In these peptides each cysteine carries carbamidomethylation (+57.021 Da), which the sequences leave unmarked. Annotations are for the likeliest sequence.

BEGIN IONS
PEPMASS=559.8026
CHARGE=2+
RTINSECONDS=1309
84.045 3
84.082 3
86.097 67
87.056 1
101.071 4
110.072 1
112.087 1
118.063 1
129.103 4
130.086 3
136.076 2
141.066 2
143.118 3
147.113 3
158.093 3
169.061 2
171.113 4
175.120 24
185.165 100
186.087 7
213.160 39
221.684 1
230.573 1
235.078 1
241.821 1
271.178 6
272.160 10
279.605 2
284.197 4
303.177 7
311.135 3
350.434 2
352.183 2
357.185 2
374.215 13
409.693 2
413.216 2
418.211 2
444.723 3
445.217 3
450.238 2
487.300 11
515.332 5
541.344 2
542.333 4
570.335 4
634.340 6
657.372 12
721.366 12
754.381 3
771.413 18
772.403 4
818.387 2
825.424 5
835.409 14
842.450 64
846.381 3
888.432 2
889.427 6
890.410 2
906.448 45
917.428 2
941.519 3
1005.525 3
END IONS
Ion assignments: 84.045 = Q-NH3 immonium, 86.097 = L/I immonium, 87.056 = N immonium, 101.071 = Q immonium, 112.087 = R-NH3 immonium, 143.118 = int. VA-CO, 158.093 = y1-NH3, 171.113 = int. VA, 175.120 = y1, 185.165 = a2, 186.087 = int. AN, 213.160 = b2, 284.197 = b3, 303.177 = y2, 352.183 = y6-H2O^2+, 357.185 = y3-NH3, 374.215 = y3, 409.693 = y7-NH3^2+, 418.211 = y7^2+, 444.723 = y8-H2O^2+, 445.217 = y8-NH3^2+, 487.300 = y4, 570.335 = y5-CH4SO, 634.340 = y5, 657.372 = y6-CH4SO, 721.366 = y6, 771.413 = y7-CH4SO, 818.387 = y7-NH3, 835.409 = y7, 842.450 = y8-CH4SO, 888.432 = y8-H2O, 889.427 = y8-NH3, 906.448 = y8, 941.519 = y9-CH4SO, 1005.525 = y9
Assignment: LVANSM(ox)LAQR
Probability correct: 99%
Other contenders: nothing close
Modified residues: oxidation on M6; Calculated mass: 1117.5914 Da; Share of listed intensity explained: 86%; Protein match: UDP-glucose 6-dehydrogenase (FUG_LOCUS72710, A0A2H3GBE5); Residues: 260-269; Observed mass: 1117.591 Da

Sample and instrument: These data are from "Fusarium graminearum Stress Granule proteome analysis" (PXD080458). Sample source (organism): Fusarium graminearum. Recorded for this sample: extract: stress granule-enriched fraction. Proteins were proteolysed with trypsin. Acquisition was done on Q Exactive.